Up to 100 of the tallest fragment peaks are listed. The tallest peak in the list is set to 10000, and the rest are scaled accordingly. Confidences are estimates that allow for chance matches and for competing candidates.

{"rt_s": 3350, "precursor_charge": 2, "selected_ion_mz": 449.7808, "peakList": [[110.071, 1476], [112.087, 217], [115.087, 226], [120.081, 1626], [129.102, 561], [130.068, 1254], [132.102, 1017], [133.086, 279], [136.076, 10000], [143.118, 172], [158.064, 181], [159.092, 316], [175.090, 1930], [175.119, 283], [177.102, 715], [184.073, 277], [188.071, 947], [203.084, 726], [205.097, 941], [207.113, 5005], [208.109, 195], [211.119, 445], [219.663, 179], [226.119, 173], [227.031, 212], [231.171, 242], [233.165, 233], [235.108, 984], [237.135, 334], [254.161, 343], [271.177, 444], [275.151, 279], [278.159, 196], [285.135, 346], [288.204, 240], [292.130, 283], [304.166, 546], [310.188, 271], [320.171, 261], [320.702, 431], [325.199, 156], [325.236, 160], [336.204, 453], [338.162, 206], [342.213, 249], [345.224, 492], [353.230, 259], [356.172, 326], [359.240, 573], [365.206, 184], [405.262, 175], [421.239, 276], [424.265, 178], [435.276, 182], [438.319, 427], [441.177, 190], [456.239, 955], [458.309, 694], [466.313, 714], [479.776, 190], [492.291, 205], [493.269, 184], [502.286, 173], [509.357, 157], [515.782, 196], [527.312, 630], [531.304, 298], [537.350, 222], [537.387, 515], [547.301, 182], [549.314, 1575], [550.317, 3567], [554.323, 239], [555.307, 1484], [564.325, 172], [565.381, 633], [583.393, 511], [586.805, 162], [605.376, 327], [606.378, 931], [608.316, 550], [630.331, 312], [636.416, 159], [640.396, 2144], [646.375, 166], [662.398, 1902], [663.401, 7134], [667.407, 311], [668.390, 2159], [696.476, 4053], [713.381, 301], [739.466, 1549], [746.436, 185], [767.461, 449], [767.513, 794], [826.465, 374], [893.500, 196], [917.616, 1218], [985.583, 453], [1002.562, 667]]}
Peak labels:
immonium R-NH3: 112.087
y1: 132.102
a2: 175.090
b2: 203.084
y2: 231.171
b5^2: 278.159
b4: 456.239
a5: 527.312
b5: 555.307
a6: 640.396
b6: 668.390
y6: 696.476
a7: 739.466
b7: 767.461
y7: 767.513
Ranked matches: {"MAPRVIVI": 0.99}
PTMs: none | Chemical formula: C41H75N11O9S | Calculated monoisotopic mass: 897.5470 Da | Intensity explained: 23% | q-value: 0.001 | Species: Homo sapiens | Residues whose order the peaks leave open: P3-R4

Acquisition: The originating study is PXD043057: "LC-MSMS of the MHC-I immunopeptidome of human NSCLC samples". The sample comes from Homo sapiens. Experimental condition: material: lung tumor tissue; clinical group: non-small cell lung carcinoma; extract: MHC class I immunoprecipitation (W6/32), eluted peptides. The peptides were analyzed without enzymatic digestion. The mass spectrometer was orbitrap.